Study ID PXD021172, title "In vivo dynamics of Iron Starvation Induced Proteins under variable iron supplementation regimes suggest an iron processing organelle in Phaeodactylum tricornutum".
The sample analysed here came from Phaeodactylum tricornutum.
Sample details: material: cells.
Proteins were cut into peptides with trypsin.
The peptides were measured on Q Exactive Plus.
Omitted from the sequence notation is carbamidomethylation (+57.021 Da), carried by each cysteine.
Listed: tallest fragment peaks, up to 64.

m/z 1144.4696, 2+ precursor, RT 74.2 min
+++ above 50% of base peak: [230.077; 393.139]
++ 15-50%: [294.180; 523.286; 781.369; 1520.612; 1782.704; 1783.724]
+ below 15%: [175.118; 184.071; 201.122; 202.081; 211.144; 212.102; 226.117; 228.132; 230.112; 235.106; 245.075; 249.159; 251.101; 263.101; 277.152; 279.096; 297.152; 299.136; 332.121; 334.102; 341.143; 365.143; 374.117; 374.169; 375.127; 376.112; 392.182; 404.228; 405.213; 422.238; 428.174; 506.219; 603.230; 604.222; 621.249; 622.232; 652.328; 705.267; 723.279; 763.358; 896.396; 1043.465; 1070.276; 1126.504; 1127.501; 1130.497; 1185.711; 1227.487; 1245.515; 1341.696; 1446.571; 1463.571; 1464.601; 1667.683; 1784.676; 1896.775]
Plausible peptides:
1. NDYIDFGW[+31.9898]DSFDEETQFK | 90%
PTMs: dioxidation on W8
Calculated mass: 2286.9229 Da
Mass error: +0.7 ppm
Bonds covered: 14 of 17
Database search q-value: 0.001
Neutral mass: 2286.925 Da
Order not shown by the fragments: N1-D2, G7-W8, F17-K18
Assigned peaks:
ion	m/z
y2	294.18
y3	422.24
y4	523.29
y5	652.33
y6	781.37
y7	896.40
y8	1043.47
y9	1130.50
y10	1245.52
y12	1520.61
y13	1667.68
y14	1782.70
b2	230.08
b3	393.14
b4	506.22
b5	621.25
y2-NH3	277.15
y3-H2O	404.23
y3-NH3	405.21
y6-H2O	763.36
y11-NH3	1446.57
b3-H2O	375.13
b3-NH3	376.11
b5-NH3	604.22
a2	202.08
a3	365.14
internal TQ-H2O	212.10
internal TQ	230.11
internal SF	235.11
internal DE	245.08
internal DY-CO	251.10
internal DF	263.10
internal DY	279.10
internal W[+31.9898]D	334.10
internal DEE	374.12
internal DYI	392.18